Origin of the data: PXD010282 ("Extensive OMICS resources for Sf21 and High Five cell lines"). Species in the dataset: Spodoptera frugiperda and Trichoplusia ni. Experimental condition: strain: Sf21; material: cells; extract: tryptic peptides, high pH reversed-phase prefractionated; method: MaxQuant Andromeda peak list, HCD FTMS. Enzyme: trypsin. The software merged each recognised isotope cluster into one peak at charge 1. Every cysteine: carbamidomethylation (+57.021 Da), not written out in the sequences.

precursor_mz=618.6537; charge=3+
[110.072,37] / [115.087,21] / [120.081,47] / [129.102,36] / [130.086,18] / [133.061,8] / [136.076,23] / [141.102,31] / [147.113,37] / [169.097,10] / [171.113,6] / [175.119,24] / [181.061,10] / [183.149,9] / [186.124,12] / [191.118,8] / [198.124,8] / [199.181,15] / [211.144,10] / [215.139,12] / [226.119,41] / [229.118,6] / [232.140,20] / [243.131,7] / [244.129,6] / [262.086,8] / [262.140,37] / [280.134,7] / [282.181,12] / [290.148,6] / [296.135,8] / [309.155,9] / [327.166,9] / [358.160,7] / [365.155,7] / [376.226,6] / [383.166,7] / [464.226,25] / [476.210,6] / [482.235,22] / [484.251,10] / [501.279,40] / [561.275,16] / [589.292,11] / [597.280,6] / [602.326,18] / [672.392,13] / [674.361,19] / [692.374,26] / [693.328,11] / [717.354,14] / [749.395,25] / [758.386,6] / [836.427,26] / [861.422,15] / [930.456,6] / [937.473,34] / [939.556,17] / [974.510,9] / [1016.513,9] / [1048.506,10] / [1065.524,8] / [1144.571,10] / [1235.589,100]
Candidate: TGHSVPLPQTSFTPQTR
Confidence: confident
Explained intensity: 48%; Neutral mass: 1852.939 Da; Order not fixed by the main ion series: T1-H3, P14-T16
Ion assignments: {"imm(H)": 110.072, "imm(F)": 120.081, "y(1)": 175.119, "internal-PL-CO": 183.149, "internal-PQ-CO": 198.124, "internal-PL": 211.144, "internal-PQ": 226.119, "b(6) 2+": 290.148, "b(3)": 296.135, "internal-PQT-H2O": 309.155, "internal-PQT": 327.166, "b(4)-H2O": 365.155, "b(4)": 383.166, "b(5)-H2O": 464.226, "b(5)": 482.235, "y(4)-NH3": 484.251, "y(4)": 501.279, "b(6)-H2O": 561.275, "y(5)": 602.326, "b(7)-H2O": 674.361, "b(7)": 692.374, "b(14)-NH3 2+": 717.354, "y(6)": 749.395, "y(7)": 836.427, "y(8)": 937.473, "y(9)-NH3": 1048.506, "y(9)": 1065.524, "y(10)-H2O": 1144.571}